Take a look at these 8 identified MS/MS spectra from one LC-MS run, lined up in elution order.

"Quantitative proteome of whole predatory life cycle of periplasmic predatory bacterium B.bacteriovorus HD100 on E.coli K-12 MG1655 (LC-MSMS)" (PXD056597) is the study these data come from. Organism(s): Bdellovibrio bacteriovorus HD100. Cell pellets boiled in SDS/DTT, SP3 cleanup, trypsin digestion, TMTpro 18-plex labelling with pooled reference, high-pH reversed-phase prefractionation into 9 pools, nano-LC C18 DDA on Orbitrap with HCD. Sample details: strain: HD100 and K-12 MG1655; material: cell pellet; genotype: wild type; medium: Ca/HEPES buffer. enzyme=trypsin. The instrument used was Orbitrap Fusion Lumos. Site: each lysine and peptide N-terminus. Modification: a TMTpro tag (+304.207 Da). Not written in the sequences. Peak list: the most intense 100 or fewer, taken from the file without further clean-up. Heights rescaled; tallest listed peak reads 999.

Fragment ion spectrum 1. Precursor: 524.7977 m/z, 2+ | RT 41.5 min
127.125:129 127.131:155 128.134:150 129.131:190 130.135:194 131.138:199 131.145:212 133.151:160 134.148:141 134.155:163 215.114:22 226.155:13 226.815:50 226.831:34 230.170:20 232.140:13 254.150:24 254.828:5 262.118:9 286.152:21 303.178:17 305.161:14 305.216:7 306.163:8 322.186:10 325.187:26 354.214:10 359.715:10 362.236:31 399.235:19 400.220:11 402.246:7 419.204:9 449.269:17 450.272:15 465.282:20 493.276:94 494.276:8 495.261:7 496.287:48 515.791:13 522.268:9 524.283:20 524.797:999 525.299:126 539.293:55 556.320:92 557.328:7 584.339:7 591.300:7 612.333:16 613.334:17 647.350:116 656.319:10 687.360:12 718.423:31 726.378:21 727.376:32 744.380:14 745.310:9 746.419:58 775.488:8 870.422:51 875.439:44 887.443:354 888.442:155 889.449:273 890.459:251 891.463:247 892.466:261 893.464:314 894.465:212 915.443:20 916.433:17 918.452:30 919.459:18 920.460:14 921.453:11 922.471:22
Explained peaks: y2 +GR at 232.140; y3 +A at 303.178; y4 +V at 402.246; y6 +PG at 556.320; y7 +M at 687.360; b1 +G at 362.236; b2 +M at 493.276; b4 +PG at 647.350; b5 +V at 746.419; y2-NH3 at 215.114; y3-NH3 at 286.152; y6-NH3 at 539.293; a2 at 465.282; a5 at 718.423; prec-H2O^2 at 515.791; prec^2 at 524.797; PGV internal at 254.150; PGVA internal at 325.187; tag ion at 305.216; reporter at 127.125; reporter at 127.131; reporter at 128.134; reporter at 129.131; reporter at 130.135; reporter at 131.138; reporter at 131.145; reporter at 133.151; reporter at 134.148; reporter at 134.155; b2 isotope at 494.276; prec^2 isotope at 525.299; y6 isotope at 557.328
Ranked matches:
1) GMPGVAGR: 99%
Chemical formula: C38[13C]7H78N12[15N]2O12S; Bonds covered: 5 of 7; Neutral mass: 1047.581 Da

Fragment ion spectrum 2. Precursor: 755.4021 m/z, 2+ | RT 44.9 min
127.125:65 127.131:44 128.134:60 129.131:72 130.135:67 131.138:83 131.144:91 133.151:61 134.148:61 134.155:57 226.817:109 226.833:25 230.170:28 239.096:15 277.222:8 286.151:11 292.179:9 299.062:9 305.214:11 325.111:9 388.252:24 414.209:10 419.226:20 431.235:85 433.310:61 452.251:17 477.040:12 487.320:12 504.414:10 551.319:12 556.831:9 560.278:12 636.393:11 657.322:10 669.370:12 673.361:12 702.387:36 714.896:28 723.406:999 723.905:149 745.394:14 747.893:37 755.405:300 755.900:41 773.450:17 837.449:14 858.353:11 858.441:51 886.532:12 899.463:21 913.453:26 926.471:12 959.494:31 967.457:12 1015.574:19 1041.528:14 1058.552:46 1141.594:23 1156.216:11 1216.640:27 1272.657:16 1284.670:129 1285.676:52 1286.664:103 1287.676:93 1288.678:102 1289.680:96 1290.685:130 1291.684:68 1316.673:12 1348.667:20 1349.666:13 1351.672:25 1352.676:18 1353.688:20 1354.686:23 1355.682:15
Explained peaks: y4 at 431.235; y5 +E at 560.278; y6 +I at 673.361; y8 +NA at 858.441; y9 +T at 959.494; y10 +V at 1058.552; b1 +M[+15.9949] at 452.251; b2 +V at 551.319; b5 +TNA at 837.449; y2-NH3 at 286.151; y4-NH3 at 414.209; y10-NH3 at 1041.528; b2-CH4SO at 487.320; b5-CH4SO at 773.450; b6-CH4SO at 886.532; b7-CH4SO at 1015.574; prec-CH4SO^2 at 723.406; prec^2 at 755.405; tag ion at 305.214; reporter at 127.125; reporter at 127.131; reporter at 128.134; reporter at 129.131; reporter at 130.135; reporter at 131.138; reporter at 131.144; reporter at 133.151; reporter at 134.148; reporter at 134.155; prec-CH4SO^2 isotope at 723.905
Ranked matches:
1) M[+15.9949]VTNAIEGAQR: 90%
Chemical formula: C56[13C]7H109N17[15N]2O21S; Bonds covered: 6 of 10; Neutral mass: 1508.790 Da

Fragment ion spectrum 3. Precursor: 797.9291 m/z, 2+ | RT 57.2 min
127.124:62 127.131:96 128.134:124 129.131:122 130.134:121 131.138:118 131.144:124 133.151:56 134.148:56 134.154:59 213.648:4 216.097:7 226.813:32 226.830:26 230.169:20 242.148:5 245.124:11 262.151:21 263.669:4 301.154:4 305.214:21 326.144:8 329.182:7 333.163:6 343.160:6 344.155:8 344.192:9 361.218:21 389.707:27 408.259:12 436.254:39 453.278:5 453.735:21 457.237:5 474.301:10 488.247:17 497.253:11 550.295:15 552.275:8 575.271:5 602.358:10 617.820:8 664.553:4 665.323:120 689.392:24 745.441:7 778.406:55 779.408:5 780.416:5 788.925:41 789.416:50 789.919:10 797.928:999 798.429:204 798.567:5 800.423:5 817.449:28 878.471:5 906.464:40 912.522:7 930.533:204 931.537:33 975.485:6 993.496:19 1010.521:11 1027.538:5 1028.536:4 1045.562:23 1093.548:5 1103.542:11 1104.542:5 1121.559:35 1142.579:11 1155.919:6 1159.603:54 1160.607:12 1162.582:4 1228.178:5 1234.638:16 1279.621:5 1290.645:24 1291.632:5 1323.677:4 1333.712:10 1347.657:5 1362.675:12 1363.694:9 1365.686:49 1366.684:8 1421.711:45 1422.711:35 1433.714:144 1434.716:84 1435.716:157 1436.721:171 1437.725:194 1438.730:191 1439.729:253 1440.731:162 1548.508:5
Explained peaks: y2 +SR at 262.151; y3 +V at 361.218; y4 +I at 474.301; y5 +Q at 602.358; y6 +S at 689.392; y7 +Q at 817.449; y8 +I at 930.533; y9 +D at 1045.562; y10 +N at 1159.603; b1 +M at 436.254; b2 +N at 550.295; b3 +D at 665.323; b4 +I at 778.406; b5 +Q at 906.464; b6 +S at 993.496; b7 +Q at 1121.559; b8 +I at 1234.638; b9 +V at 1333.712; y2-NH3 at 245.124; y3-NH3 at 344.192; y7-NH3 at 800.423; y8-H2O at 912.522; y10-NH3 at 1142.579; b6-H2O at 975.485; b7-H2O at 1103.542; a1 at 408.259; a5 at 878.471; prec-H2O^2 at 788.925; prec-NH3^2 at 789.416; prec^2 at 797.928; QSQ-H2O internal at 326.144; IQS internal at 329.182; NDI internal at 343.160; QSQ internal at 344.155; IQSQ internal at 457.237; tag ion at 305.214; reporter at 127.124; reporter at 127.131; reporter at 128.134; reporter at 129.131; reporter at 130.134; reporter at 131.138; reporter at 131.144; reporter at 133.151; reporter at 134.148; reporter at 134.154; b4 isotope at 779.408; b4 2nd isotope at 780.416; prec-NH3^2 isotope at 789.919; prec^2 isotope at 798.429; y8 isotope at 931.537; b7-H2O isotope at 1104.542; y10 isotope at 1160.607
Ranked matches:
1) MNDIQSQIVSR: 99%
Chemical formula: C60[13C]7H116N18[15N]2O22S; Bonds covered: 9 of 10; Neutral mass: 1593.844 Da

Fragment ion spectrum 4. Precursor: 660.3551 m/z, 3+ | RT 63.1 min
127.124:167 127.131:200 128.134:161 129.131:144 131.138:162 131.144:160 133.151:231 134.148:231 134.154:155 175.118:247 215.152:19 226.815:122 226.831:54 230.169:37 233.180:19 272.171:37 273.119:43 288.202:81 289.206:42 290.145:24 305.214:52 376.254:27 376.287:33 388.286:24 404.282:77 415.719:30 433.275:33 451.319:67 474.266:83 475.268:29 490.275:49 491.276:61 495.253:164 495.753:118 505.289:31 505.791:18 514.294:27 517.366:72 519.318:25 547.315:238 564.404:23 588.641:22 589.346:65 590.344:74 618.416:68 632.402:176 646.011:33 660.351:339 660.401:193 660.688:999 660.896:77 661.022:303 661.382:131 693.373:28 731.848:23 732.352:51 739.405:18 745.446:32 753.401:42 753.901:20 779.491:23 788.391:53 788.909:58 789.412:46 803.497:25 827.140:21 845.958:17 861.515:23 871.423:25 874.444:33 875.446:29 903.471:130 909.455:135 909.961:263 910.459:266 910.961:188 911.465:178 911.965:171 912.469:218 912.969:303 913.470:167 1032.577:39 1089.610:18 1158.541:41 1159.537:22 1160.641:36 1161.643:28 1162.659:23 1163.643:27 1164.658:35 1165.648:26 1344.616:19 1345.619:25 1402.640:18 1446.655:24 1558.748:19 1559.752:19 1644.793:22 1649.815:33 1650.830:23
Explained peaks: y1 +R at 175.118; y2 +D at 290.145; y4 +AI at 474.266; y6 +EE at 732.352; y8^2 +TR at 495.253; y12^2 at 731.848; y13^2 +I at 788.391; b1 +V at 404.282; b2 +I at 517.366; b3 +T at 618.416; b5 +WG at 861.515; b10^2 at 753.401; y2-NH3 at 273.119; y7-NH3 at 871.423; y10-NH3 at 1158.541; y11-NH3 at 1344.616; y13-NH3 at 1558.748; a1 at 376.287; prec^3 at 660.351; tag ion at 305.214; reporter at 127.124; reporter at 127.131; reporter at 128.134; reporter at 129.131; reporter at 131.138; reporter at 131.144; reporter at 133.151; reporter at 134.148; reporter at 134.154; y4 isotope at 475.268; y8^2 isotope at 495.753; b10^2 isotope at 753.901; y10-NH3 isotope at 1159.537; y11-NH3 isotope at 1345.619; y13-NH3 isotope at 1559.752
Ranked matches:
1) VITWGETREEAIDR: 99%
Chemical formula: C80[13C]7H140N22[15N]2O28; Bonds covered: 9 of 13; Neutral mass: 1978.043 Da

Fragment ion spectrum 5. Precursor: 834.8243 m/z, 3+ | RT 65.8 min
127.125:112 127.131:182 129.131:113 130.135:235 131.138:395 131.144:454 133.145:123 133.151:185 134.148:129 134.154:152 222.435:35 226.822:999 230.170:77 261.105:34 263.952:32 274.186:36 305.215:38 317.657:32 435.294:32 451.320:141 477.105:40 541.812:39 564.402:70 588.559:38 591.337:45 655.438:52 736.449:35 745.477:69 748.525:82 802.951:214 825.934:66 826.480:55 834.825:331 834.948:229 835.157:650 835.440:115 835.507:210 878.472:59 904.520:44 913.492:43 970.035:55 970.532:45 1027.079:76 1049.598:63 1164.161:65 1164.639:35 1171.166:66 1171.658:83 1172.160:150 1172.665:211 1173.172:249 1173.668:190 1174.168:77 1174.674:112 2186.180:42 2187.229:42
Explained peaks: y1 +K at 451.320; y2 +L at 564.402; y4 +AI at 748.525; y6^2 +KE at 655.438; b3 +TNA at 591.337; b12^2 at 913.492; b13^2 +I at 970.035; prec^3 at 834.825; tag ion at 305.215; reporter at 127.125; reporter at 127.131; reporter at 129.131; reporter at 130.135; reporter at 131.138; reporter at 131.144; reporter at 133.145; reporter at 133.151; reporter at 134.148; reporter at 134.154; prec^3 isotope at 835.157; b13^2 isotope at 970.532
Ranked matches:
1) TNAGTSLEDKEAILK: 90%
Chemical formula: C91[13C]21H191N21[15N]6O35; Bonds covered: 6 of 14; Neutral mass: 2501.451 Da

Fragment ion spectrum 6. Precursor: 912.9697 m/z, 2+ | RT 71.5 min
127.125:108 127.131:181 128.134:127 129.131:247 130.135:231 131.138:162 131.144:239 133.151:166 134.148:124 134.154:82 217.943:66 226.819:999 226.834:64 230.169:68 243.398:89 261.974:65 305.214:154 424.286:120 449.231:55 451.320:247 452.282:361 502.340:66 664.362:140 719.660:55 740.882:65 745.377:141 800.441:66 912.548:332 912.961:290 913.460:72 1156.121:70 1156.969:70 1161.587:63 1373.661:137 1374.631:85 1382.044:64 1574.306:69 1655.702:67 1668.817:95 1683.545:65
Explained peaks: y1 +K at 451.320; y4 +AYD at 800.441; y7 +MTE at 1161.587; y9 +PD at 1373.661; b1 +F at 452.282; b3 +PD at 664.362; b9 at 1374.631; a1 at 424.286; tag ion at 305.214; reporter at 127.125; reporter at 127.131; reporter at 128.134; reporter at 129.131; reporter at 130.135; reporter at 131.138; reporter at 131.144; reporter at 133.151; reporter at 134.148; reporter at 134.154
Ranked matches:
1) FPDMTEAYDK: 90%
Chemical formula: C70[13C]14H127N13[15N]4O25S; Bonds covered: 4 of 9; Neutral mass: 1823.925 Da

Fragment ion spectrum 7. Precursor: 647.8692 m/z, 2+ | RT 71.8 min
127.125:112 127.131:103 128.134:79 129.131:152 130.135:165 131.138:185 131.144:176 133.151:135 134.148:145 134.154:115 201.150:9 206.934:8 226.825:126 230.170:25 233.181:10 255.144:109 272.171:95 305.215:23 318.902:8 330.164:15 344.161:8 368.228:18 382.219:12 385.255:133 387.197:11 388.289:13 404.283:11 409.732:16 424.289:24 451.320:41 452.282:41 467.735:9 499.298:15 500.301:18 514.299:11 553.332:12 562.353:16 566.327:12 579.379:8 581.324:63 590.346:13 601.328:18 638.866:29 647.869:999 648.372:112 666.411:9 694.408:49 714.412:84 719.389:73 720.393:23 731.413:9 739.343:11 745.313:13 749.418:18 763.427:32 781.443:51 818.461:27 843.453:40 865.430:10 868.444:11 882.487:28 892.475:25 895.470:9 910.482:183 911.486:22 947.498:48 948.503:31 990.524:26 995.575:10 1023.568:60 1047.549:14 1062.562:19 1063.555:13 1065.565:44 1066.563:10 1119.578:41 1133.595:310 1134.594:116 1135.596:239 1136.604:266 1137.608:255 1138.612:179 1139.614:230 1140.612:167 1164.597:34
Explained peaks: y2 +PR at 272.171; y3 +I at 385.255; y4 +E at 514.299; y5 +S at 601.328; y6 +L at 714.412; y7 +E at 843.453; b1 +F at 452.282; b2 +E at 581.324; b3 +L at 694.408; b4 +S at 781.443; b5 +E at 910.482; b6 +I at 1023.568; y2-NH3 at 255.144; y3-NH3 at 368.228; b4-H2O at 763.427; b5-H2O at 892.475; a1 at 424.289; a2 at 553.332; a3 at 666.411; a5 at 882.487; a6 at 995.575; prec-H2O^2 at 638.866; prec^2 at 647.869; ELS internal at 330.164; tag ion at 305.215; reporter at 127.125; reporter at 127.131; reporter at 128.134; reporter at 129.131; reporter at 130.135; reporter at 131.138; reporter at 131.144; reporter at 133.151; reporter at 134.148; reporter at 134.154; prec^2 isotope at 648.372; b5 isotope at 911.486
Ranked matches:
1) FELSEIPR: 99%
Chemical formula: C53[13C]7H96N12[15N]2O17; Bonds covered: 6 of 7; Neutral mass: 1293.724 Da

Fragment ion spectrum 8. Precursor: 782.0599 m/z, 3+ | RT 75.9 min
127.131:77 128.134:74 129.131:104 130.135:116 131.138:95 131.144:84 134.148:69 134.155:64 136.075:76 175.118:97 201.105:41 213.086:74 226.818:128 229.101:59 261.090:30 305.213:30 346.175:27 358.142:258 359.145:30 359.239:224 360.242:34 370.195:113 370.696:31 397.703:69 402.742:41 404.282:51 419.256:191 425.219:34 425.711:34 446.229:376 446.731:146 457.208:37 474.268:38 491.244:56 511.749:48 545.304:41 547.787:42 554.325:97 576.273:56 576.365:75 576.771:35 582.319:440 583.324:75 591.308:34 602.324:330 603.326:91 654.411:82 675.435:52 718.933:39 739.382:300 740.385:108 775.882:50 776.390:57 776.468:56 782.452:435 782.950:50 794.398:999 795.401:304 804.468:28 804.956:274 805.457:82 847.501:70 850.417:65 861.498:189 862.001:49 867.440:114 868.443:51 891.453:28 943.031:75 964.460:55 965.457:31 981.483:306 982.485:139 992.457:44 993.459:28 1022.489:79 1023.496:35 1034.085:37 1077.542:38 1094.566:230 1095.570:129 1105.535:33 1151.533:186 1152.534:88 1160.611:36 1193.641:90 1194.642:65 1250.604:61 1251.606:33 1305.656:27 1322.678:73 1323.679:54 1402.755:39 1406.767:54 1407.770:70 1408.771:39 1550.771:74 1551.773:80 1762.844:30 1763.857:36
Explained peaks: y1 +R at 175.118; y3 +AL at 359.239; y4 +D at 474.268; y5 +A at 545.304; y6 +G at 602.324; y7 +H at 739.382; y7^2 at 370.195; y8 +Q at 867.440; y9 +N at 981.483; y9^2 at 491.244; y10 +L at 1094.566; y10^2 at 547.787; y11 +V at 1193.641; y12 +E at 1322.678; y14 +PM at 1550.771; y14^2 at 775.882; y16 +PD at 1762.844; b1 +N at 419.256; b2 +Y at 582.319; b4 +PD at 794.398; b5 +P at 891.453; b6 +M at 1022.489; b7 +E at 1151.533; b8 +V at 1250.604; y8-NH3 at 850.417; y8-H2O^2 at 425.219; y8-NH3^2 at 425.711; y9-NH3 at 964.460; y10-NH3 at 1077.542; y12-NH3 at 1305.656; a2 at 554.325; prec-NH3^3 at 776.390; PM-CO internal at 201.105; PD internal at 213.086; PM internal at 229.101; ME internal at 261.090; PME internal at 358.142; PMEV internal at 457.208; imm Y at 136.075; tag ion at 305.213; reporter at 127.131; reporter at 128.134; reporter at 129.131; reporter at 130.135; reporter at 131.138; reporter at 131.144; reporter at 134.148; reporter at 134.155; PME internal isotope at 359.145; y3 isotope at 360.242; y7^2 isotope at 370.696; b2 isotope at 583.324; y6 isotope at 603.326; y7 isotope at 740.385; b4 isotope at 795.401; y8 isotope at 868.443; y9-NH3 isotope at 965.457; y9 isotope at 982.485; b6 isotope at 1023.496; y10 isotope at 1095.570; b7 isotope at 1152.534; y11 isotope at 1194.642; b8 isotope at 1251.606; y12 isotope at 1323.679; y14 isotope at 1551.773; y16 isotope at 1763.857
Ranked matches:
1) NYPDPMEVLNQHGADALR: 99%
Chemical formula: C95[13C]7H159N27[15N]2O32S; Bonds covered: 15 of 17; Neutral mass: 2343.158 Da